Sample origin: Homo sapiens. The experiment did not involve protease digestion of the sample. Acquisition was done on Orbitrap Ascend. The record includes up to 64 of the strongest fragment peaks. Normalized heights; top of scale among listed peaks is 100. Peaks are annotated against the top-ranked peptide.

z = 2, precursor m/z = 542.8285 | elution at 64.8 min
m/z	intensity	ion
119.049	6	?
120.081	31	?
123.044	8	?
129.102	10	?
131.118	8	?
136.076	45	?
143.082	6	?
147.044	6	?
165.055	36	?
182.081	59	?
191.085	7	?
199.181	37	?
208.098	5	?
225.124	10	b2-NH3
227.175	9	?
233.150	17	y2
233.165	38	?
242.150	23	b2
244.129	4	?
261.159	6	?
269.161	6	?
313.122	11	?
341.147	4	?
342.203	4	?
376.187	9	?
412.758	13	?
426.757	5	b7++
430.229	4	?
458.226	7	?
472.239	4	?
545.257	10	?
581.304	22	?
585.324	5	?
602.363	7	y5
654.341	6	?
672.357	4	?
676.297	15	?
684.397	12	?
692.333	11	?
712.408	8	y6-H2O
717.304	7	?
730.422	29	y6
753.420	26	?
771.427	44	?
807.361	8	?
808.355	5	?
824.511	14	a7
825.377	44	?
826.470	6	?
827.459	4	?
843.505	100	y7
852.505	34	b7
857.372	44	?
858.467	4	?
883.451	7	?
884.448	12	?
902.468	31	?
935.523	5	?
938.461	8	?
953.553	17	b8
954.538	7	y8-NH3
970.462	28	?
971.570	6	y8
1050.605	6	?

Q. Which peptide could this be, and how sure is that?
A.
#1 LQIQRNVTL (0.98)
Likely also present: LLDKDVSMY, 2+, precursor 542.27. Ions: y1 182.081, b2 227.175, y2 313.122, b3 342.203, b5 585.324, b6 684.397, b7 771.427, y7 857.372, b8 902.468, y8 970.462